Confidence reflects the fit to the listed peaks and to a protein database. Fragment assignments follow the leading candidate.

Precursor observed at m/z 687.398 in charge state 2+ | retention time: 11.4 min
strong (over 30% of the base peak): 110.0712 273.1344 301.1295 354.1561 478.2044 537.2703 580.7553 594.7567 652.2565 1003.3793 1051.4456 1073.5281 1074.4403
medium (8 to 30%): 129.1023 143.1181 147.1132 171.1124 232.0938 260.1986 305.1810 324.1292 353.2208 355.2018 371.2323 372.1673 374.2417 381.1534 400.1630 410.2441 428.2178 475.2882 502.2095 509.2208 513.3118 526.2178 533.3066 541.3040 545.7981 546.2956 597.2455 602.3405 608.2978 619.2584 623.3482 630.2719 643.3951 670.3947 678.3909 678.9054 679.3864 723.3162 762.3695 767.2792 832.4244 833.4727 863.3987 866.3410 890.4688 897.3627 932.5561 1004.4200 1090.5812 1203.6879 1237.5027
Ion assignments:
129.1023	y1-H2O
143.1181	a2
147.1132	y1
171.1124	b2
353.2208	b4-H2O
371.2323	b4
533.3066	y4
545.7981	y9++
546.2956	y9++ isotope
602.3405	y10++
678.3909	parent-H2O++
762.3695	y6
890.4688	y7
1090.5812	y9
1203.6879	y10
Possible sequences:
1. AVISLKNDRETK (confidence 90%)
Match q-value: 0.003 | Source protein: Biopolymer transport protein ExbD/TolR (Celly_1828, F0RC17) | Protein positions: 122-133 | Taxon: Cellulophaga lytica

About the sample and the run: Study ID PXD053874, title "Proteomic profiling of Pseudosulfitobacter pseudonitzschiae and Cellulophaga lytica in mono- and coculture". Organisms in this study: Cellulophaga lytica and Pseudosulfitobacter pseudonitzschiae. Sample details: material: cells from agar colonies; medium: RMAR agar (1.2% agar). Digestion enzyme: trypsin. The spectra come from Orbitrap Exploris 480, and fragmentation was by HCD.